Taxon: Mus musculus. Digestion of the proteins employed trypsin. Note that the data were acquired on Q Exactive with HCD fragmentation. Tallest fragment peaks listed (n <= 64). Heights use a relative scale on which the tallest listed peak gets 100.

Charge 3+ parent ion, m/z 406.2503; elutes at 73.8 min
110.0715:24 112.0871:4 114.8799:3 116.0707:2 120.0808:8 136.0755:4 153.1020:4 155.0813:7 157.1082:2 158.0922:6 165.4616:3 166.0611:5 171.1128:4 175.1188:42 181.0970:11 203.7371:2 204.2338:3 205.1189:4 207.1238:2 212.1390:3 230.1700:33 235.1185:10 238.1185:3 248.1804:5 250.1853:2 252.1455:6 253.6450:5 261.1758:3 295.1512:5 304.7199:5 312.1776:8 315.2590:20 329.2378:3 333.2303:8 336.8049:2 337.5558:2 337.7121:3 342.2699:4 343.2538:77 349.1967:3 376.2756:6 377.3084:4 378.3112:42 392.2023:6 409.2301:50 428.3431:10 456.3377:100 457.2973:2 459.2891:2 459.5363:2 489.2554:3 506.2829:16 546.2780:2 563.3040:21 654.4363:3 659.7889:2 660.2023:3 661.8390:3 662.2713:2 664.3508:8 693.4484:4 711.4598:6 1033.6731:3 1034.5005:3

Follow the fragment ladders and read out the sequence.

From precursor m/z 406.2503 and charge 3+, the neutral mass comes to 1215.729 Da.

y-ion series, C-terminus onward, starting at 19.018 (water plus a proton):
y1 175.1188: +156.1010 = R
y2 312.1776: +137.0588 = H
y3 409.2301: +97.0525 = P
y4 506.2829: +97.0528 = P
y5 563.3040: +57.0211 = G
y6 664.3508: +101.0468 = T
Between the last y ion and the whole peptide (MH+): 552.39 = a stretch that the mass alone does not identify

b ladder as read from the N-terminus, with a proton (1.007) as the base:
b1 343.2538: +342.2465 = L/I with the terminal +229.16
b2 456.3377: +113.0839 = L/I
b4 654.4363: +198.0986 = a gap that could be P + T
b5 711.4598: +57.0235 = G

Given the precursor mass, the b ion at 456.3377 and the y ion at 664.3508 break bonds that are 97.06 apart: P

The peptide that matches is (tmt)-LLPTGPPHR, with a calculated mass of 1215.729 Da. Telling L from I takes more than these masses.

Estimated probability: 99%
Labelled peaks:
456.3377 → b2
343.2538 → b1
409.2301 → y3
175.1188 → y1
230.1700 → cleaved tag
110.0715 → imm H
563.3040 → y5
315.2590 → a1
506.2829 → y4
235.1185 → int. PH
428.3431 → a2
664.3508 → y6
312.1776 → y2
155.0813 → int. GP
392.2023 → y3-NH3
711.4598 → b5
158.0922 → y1-NH3
253.6450 → y4^2+
295.1512 → y2-NH3
205.1189 → y3^2+
693.4484 → b5-H2O
112.0871 → imm R-NH3
489.2554 → y4-NH3
654.4363 → b4
546.2780 → y5-NH3
207.1238 → int. PH-CO
157.1082 → y1-H2O